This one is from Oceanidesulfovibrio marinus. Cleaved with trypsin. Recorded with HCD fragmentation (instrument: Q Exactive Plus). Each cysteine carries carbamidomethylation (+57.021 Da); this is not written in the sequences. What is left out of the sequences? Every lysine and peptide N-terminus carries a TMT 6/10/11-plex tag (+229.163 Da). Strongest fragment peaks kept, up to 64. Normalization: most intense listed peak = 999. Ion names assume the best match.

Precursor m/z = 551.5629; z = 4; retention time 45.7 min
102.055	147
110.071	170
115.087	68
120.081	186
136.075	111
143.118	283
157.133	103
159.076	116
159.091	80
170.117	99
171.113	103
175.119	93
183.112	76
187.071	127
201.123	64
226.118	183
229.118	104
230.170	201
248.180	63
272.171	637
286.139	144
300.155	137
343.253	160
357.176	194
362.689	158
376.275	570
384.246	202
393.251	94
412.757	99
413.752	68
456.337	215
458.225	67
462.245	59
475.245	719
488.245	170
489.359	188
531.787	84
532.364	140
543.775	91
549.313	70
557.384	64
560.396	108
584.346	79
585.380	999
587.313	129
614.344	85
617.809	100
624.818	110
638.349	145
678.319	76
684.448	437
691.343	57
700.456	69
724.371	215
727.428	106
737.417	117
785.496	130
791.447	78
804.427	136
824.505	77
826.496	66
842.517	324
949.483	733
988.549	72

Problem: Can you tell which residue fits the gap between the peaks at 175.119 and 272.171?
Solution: Subtraction gives 97.052, which matches the residue mass of proline (P) (97.053).

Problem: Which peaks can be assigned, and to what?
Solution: 102.055 = Imm-E; 110.071 = Imm-H; 143.118 = int. GI-CO; 159.076 = int. TG; 171.113 = int. GI; 175.119 = y1; 183.112 = int. VT-H2O; 187.071 = int. DA; 201.123 = int. VT; 226.118 = int. PQ; 229.118 = int. EV; 230.170 = intact tag; 272.171 = y2; 286.139 = int. GID; 300.155 = int. IDA; 343.253 = b1; 357.176 = int. GIDA; 362.689 = y6++; 456.337 = b2; 462.245 = int. PQHV; 475.245 = y8++; 488.245 = y4; 531.787 = y9++; 557.384 = a3; 585.380 = b3; 587.313 = y5; 624.818 = y11++; 678.319 = int. PQHVSE; 684.448 = b4; 724.371 = y6; 785.496 = b5; 824.505 = b6-H2O; 842.517 = b6; 949.483 = y8

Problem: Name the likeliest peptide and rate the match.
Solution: LLEVTGIDAIPQHVSEPR
Match probability: 99%

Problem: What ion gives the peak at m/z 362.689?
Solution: m/z 362.689: y6++, the last 6 residues (HVSEPR), charge 2+.